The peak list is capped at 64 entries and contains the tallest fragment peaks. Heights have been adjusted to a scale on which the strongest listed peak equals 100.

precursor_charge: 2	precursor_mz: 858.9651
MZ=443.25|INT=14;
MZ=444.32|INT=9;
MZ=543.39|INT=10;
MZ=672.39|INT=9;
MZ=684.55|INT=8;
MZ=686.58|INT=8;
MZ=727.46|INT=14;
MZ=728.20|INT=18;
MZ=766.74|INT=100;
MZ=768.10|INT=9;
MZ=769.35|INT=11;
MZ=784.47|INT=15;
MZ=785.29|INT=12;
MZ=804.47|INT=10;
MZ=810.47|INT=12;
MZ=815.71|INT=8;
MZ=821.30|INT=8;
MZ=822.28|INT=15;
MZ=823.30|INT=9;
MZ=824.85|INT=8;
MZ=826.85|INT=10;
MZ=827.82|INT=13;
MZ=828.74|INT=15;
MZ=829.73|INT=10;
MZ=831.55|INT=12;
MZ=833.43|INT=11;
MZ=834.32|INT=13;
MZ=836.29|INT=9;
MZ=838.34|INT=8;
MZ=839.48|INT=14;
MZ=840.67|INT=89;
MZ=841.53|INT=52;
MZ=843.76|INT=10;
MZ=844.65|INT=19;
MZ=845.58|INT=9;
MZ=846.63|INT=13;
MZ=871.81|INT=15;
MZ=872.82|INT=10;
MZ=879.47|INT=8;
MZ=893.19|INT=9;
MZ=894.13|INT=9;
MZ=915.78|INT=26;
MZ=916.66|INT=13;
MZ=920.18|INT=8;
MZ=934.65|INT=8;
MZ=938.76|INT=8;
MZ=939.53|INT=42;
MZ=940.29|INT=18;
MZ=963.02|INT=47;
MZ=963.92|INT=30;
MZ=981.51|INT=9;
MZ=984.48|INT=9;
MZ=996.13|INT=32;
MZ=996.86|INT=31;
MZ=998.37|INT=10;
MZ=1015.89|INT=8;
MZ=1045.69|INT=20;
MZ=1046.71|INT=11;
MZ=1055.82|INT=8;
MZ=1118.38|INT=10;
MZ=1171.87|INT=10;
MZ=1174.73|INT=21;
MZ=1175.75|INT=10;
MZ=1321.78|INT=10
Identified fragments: 686.58 = y6; 1045.69 = y9 +PYV; 1174.73 = y10 +E; 1321.78 = y11 +F; 766.74 = y13^2 +PL; 543.39 = b5; 672.39 = b6 +E; 769.35 = b7 +P; 1046.71 = y9 isotope; 1175.75 = y10 isotope
Proposed peptides: {"GQPLFEPYVVGLLER": 0.98}
Intensity explained: 20% | Cleavages seen: 6 of 14 | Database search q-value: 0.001 | Protein's organism: Chlamydomonas reinhardtii

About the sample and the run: The origin of the sample is Chlamydomonas reinhardtii. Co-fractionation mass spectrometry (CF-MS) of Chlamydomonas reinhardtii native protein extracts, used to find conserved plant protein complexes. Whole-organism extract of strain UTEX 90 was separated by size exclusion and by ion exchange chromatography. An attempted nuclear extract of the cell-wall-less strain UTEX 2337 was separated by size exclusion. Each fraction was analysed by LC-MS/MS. Native lysis (liquid N2 grinding, freeze-thaw, NP40 buffer, sonication) or CelLytic PN nuclear extraction; SEC (BioSep-SEC-s4000) or mixed-bed ion exchange (PolyWAX-PolyWAX-PolyCAT); trypsin digestion (SP3 or in solution); C18 desalting; 75 min topspeed CID LC-MS/MS on Orbitrap Fusion or Fusion Lumos. Sample details: run type: fraction series; strain: UTEX 2337 (cell wall-less); material: whole cells; extract: nuclear extract (CelLytic PN kit); method: size exclusion fractionation (BioSep-SEC-s4000), Orbitrap Fusion; fraction: 34. Proteolytic enzyme: trypsin. Fragment m/z values are accurate only to about 0.5.